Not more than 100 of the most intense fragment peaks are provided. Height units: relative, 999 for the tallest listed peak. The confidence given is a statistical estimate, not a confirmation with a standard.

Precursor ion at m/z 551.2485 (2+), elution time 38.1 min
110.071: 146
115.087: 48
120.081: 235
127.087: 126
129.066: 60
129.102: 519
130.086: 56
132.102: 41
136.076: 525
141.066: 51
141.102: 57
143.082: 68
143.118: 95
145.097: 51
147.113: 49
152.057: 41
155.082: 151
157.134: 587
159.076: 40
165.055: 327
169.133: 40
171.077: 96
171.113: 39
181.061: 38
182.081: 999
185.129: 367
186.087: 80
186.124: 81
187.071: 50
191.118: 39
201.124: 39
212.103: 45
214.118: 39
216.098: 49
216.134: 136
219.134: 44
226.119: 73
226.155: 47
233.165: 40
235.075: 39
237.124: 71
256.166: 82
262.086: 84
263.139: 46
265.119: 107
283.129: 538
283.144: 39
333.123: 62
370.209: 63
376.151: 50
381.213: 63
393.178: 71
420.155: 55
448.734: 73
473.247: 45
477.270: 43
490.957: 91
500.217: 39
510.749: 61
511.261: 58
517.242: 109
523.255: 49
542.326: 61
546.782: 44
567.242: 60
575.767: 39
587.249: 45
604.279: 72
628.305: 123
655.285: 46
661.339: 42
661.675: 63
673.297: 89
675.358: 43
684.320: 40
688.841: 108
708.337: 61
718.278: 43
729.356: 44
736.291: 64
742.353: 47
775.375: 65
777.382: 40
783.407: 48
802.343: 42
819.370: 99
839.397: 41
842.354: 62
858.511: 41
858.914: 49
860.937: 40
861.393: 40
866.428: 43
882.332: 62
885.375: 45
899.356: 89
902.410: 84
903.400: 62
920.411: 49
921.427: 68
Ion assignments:
ion	m/z
y1 +Y	182.081
y2 +T	283.129
b2 +AL	185.129
b3 +A	256.166
b4 +N	370.209
b5 +M[Oxidation]	517.242
b6 +S	604.279
b8 +SQ	819.370
b9 +T	920.411
y2-H2O	265.119
y3-H2O	393.178
y5-H2O	567.242
y8-H2O	899.356
b5-NH3	500.217
b6-NH3	587.249
b7-H2O	673.297
b8-NH3	802.343
b9-H2O	902.410
a2	157.134
AN internal	186.087
SQ internal	216.098
M[Oxidation]S internal	235.075
NM[Oxidation] internal	262.086
ANM[Oxidation] internal	333.123
ANM[Oxidation]S internal	420.155
imm. Y	136.076
Matches:
  ALANM[Oxidation]SSQTY	99%
Molecular formula: C45H72N12O18S
Precursor error: +1.5 ppm
Explained intensity: 46%
Bond coverage: 7 of 9
Taxon: Homo sapiens
Residues the ladder does not order: A1-L2, S7-Q8

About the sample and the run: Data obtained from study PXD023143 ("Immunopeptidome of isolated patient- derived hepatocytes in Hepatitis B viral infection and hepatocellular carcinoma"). Organism of origin: Homo sapiens. There was no protease digestion in this experiment. The measurements used Orbitrap Fusion Lumos as the mass spectrometer and HCD for fragmentation.